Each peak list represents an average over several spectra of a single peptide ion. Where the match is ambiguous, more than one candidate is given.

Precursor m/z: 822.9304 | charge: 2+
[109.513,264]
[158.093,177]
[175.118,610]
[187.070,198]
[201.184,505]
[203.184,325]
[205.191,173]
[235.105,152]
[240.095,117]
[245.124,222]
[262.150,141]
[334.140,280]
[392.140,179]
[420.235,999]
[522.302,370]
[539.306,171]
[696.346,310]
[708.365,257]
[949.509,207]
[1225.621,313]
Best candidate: [+304.2054]-DFEQIGEFLSR [99%]
PTMs: an iTRAQ 8-plex tag on the N-terminus
Molecular formula: C67[13C]7H113N18[15N]O23
Intensity explained: 71%
Cleavages seen: 6 of 10
Order not shown by the fragments: F2-E3, Q4-I5, G6-E7, F8-L9
Identified fragments: 158.093 y1-NH3 | 175.118 y1 | 187.070 GE internal | 245.124 y2-NH3 | 262.150 y2 | 334.140 GEF internal | 420.235 b1 | 522.302 y4 | 539.306 a2 | 696.346 b3 | 708.365 y6 | 949.509 y8 | 1225.621 y10

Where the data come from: The sample originates from Arabidopsis thaliana. The method of fragmentation was HCD.